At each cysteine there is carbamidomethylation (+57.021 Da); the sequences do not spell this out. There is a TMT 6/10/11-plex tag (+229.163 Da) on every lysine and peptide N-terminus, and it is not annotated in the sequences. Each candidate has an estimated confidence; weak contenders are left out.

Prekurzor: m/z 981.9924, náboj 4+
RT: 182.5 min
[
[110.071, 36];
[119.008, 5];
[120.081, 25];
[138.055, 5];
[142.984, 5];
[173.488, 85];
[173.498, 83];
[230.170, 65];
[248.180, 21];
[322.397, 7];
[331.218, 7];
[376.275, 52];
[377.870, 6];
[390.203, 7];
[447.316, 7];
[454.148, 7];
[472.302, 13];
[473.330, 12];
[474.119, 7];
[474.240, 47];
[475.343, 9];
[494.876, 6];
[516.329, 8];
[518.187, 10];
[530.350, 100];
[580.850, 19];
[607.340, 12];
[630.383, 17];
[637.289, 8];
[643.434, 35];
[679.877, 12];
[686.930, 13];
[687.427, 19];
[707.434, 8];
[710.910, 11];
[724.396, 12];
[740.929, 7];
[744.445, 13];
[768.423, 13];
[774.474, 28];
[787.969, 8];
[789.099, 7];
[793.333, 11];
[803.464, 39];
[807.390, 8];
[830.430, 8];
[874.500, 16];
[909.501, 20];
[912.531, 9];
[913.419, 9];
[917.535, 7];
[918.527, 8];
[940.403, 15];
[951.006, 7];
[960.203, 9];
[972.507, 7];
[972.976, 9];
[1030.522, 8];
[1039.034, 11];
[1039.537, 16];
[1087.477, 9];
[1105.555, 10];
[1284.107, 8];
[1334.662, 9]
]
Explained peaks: 376.275: y1, 530.350: y3, 643.434: y4, 774.474: y5, 331.218: b1, 516.329: b5^2, 580.850: b6^2, 630.383: b7^2, 686.930: b8^2, 909.501: b12^2, 1039.034: b15^2, 1284.107: b20^2, 1030.522: b15-NH3^2, 110.071: immonium H, 120.081: immonium F, 230.170: intact tag, 687.427: b8^2 13C, 1039.537: b15^2 13C
Best match: TETIKEVINSEDGSDCGGTDVEFAHMLPGK at M+1 [45%] / TETIKEVIN(deam)SEDGSDCGGTDVEFAHMLPGK [20%]
The 1 Da shift has two readings: isotope or deamidation.
Precursor neutral mass: 3923.940 Da (M+1 peak)

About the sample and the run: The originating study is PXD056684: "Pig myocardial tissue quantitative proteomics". Sample origin: Sus scrofa domesticus. Experimental condition: strain: Large White; material: myocardial tissue. Digestion protease: trypsin. Instrument: Orbitrap Fusion; fragmentation: HCD.